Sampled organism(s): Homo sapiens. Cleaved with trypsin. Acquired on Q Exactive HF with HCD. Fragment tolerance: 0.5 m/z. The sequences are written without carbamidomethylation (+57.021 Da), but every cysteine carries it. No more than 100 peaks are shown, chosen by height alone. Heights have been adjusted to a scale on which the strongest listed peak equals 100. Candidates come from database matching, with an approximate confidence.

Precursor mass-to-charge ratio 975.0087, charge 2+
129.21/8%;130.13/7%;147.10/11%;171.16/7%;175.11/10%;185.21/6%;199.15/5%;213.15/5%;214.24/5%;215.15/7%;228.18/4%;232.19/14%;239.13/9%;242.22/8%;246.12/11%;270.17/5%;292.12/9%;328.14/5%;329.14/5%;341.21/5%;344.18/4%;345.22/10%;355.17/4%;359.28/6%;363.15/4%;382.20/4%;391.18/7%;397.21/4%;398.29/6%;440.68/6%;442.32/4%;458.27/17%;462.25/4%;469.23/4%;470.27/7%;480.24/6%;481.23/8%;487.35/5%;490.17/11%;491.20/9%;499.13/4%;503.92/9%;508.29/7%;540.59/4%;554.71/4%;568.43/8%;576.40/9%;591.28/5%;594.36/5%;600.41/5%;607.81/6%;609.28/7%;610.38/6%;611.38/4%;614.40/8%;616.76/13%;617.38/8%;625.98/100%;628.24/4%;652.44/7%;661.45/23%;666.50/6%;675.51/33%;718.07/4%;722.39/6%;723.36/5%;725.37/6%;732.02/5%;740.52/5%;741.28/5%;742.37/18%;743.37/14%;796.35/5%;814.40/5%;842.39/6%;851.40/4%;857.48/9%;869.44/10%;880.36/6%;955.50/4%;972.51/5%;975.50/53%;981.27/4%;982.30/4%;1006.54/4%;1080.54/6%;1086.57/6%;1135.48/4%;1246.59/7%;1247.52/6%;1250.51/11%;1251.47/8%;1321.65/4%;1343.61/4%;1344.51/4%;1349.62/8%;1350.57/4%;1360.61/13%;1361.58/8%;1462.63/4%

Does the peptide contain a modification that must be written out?
Negative.

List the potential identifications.
1. VGLTHTMEHEDVIQIVK: 99%

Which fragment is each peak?
  147.10 y1
  228.18 y2-H2O
  242.22 a3
  246.12 y2
  270.17 b3
  341.21 y3-H2O
  359.28 y3
  469.23 y4-H2O
  470.27 y4-NH3
  480.24 a5
  487.35 y4
  490.17 b5-H2O
  503.92 b9^2
  508.29 b5
  568.43 b10^2
  591.28 b6-H2O
  600.41 y5
  609.28 b6
  625.98 b11^2
  675.51 b12^2
  722.39 b7-H2O
  740.52 b7
  814.40 y7
  851.40 b8-H2O
  869.44 b8
  1006.54 b9
  1080.54 y9
  1135.48 b10
  1250.51 b11
  1251.47 b11 13C
  1321.65 a12
  1349.62 b12
  1350.57 b12 13C
  1462.63 b13

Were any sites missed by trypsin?
Zero.

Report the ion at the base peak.
mz=625.98; ion=b11^2; description=the first 11 residues (VGLTHTMEHED), charge 2+

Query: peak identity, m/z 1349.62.
m/z 1349.62, ion b12, the first 12 residues (VGLTHTMEHEDV), charge 1+.

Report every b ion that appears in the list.
b3, b5, b6, b7, b8, b9, b10, b11, b12 and b13.